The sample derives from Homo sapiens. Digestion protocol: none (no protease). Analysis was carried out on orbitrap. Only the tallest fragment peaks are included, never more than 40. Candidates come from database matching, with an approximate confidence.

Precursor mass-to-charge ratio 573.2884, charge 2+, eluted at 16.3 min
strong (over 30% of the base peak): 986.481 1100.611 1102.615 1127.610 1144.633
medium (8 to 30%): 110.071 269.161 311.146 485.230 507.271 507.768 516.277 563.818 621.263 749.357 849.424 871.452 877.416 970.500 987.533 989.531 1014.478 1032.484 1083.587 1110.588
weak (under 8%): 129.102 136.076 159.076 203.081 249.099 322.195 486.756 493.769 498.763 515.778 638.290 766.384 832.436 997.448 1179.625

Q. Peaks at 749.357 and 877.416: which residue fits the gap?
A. The separation is 128.059, consistent with glutamine (Q) at residue mass 128.059.

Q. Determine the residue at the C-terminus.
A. L/I, that is, leucine or isoleucine.

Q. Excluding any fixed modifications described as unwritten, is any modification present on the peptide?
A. No, none to report.

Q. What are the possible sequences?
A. DAYRDKQHI (99%)

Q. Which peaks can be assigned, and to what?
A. 986.481: a8, 110.071: immonium H, 877.416: b7, 1014.478: b8, 269.161: y2, 749.357: b6, 621.263: b5, 849.424: a7, 136.076: immonium Y, 997.448: b8-NH3, 159.076: a2, 515.778: y8++

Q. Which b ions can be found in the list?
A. b5, b6, b7 and b8.

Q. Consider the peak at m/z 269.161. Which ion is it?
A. The peak at m/z 269.161 comes from y2, that is, the last 2 residues (HI), charge 1+.

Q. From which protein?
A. Tetratricopeptide repeat protein 17 (TTC17, Q96AE7), residues 490 to 498.

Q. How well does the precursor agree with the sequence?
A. Expected m/z 573.2885; deviation -0.2 ppm.